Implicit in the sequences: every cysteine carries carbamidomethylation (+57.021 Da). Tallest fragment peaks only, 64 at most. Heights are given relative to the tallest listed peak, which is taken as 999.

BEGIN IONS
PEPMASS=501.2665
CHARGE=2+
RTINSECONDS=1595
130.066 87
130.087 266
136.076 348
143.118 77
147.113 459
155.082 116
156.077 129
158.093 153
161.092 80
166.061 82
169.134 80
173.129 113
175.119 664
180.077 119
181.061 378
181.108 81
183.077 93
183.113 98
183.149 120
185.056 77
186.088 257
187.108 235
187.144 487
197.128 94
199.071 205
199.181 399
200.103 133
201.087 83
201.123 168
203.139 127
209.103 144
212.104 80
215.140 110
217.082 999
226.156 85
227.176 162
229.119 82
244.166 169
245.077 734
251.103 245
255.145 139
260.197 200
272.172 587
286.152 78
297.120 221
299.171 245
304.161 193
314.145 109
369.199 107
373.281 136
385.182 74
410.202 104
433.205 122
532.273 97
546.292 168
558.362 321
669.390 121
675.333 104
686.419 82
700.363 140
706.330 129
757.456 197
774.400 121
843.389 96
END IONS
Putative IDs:
- DEAQGQLLK: 99%
Modified residues: none
Calculated monoisotopic mass: 1000.5189 Da
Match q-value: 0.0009
Protein: Glycerol-3-phosphate dehydrogenase [NAD(+)] (GPD1, A0A3Q2HV72)
Residues: 170-178
Taxon: Equus caballus
Measured neutral mass: 1000.518 Da
Assignments: 217.082 = a2, 245.077 = b2, 147.113 = y1, 558.362 = y5, 130.087 = y1-NH3, 299.171 = internal-GQL, 260.197 = y2, 757.456 = y7, 373.281 = y3, 669.390 = y6-NH3, 314.145 = internal-QGQ, 686.419 = y6, 385.182 = internal-AQGQ

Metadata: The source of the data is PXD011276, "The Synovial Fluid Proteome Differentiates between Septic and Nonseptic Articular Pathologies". The sample derives from Equus caballus. Sample conditions: material: synovial fluid; health: healthy; collection: post mortem, abattoir; extract: ProteoMiner low-abundance protein enrichment, on-bead tryptic digest. Digest: trypsin. The peptides were measured on Q Exactive.